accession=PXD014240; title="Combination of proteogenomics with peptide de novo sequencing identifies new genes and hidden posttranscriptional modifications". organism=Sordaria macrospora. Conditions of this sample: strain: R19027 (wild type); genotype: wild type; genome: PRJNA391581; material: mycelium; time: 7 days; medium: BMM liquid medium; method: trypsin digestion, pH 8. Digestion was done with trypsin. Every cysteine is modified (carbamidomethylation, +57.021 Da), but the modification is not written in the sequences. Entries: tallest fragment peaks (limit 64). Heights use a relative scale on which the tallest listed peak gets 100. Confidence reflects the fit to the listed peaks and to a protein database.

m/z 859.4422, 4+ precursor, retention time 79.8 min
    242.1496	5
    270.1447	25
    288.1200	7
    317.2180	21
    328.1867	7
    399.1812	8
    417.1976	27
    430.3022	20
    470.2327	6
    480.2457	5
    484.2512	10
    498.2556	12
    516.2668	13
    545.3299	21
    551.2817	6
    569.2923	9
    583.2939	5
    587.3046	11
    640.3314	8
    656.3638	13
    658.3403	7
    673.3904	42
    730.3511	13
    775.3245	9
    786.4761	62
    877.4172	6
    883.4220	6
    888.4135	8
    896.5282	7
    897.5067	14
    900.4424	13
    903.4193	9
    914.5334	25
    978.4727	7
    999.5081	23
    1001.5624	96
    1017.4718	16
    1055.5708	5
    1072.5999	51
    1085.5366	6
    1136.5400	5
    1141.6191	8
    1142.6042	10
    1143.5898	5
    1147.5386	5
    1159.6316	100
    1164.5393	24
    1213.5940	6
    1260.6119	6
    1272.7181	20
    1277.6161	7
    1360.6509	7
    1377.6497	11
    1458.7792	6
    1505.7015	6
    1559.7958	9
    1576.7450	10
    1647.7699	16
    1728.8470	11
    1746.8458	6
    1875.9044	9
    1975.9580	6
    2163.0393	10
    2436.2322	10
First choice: STVEVAAQNVFNKPN(deam)GAFTGEISASQLQDLGIK - 80%; alternatively STVEVAAQNVFN(deam)KPNGAFTGEISASQLQDLGIK - 5%
Protein: Triosephosphate isomerase (SMACR_02004, A0A8S8ZJU5)
Protein positions: 57-89
Taxon: Sordaria macrospora
Observed mass: 3433.740 Da
Marked peaks for the first candidate: 317.2180 -> y3; 430.3022 -> y4; 545.3299 -> y5; 673.3904 -> y6; 786.4761 -> y7; 914.5334 -> y8; 1001.5624 -> y9; 1072.5999 -> y10; 1159.6316 -> y11; 1272.7181 -> y12; 1458.7792 -> y14; 2436.2322 -> y23; 417.1976 -> b4; 516.2668 -> b5; 587.3046 -> b6; 658.3403 -> b7; 900.4424 -> b9; 999.5081 -> b10; 1260.6119 -> b12; 1728.8470 -> b17; 1875.9044 -> b18; 2163.0393 -> b21; 656.3638 -> y6-17; 896.5282 -> y8-18; 897.5067 -> y8-17; 1055.5708 -> y10-17; 1141.6191 -> y11-18; 1142.6042 -> y11-17; 270.1447 -> b3-18; 498.2556 -> b5-18; 569.2923 -> b6-18; 640.3314 -> b7-18; 883.4220 -> b9-17; 242.1496 -> int(QL); 288.1200 -> int(TGE); 328.1867 -> int(VEV)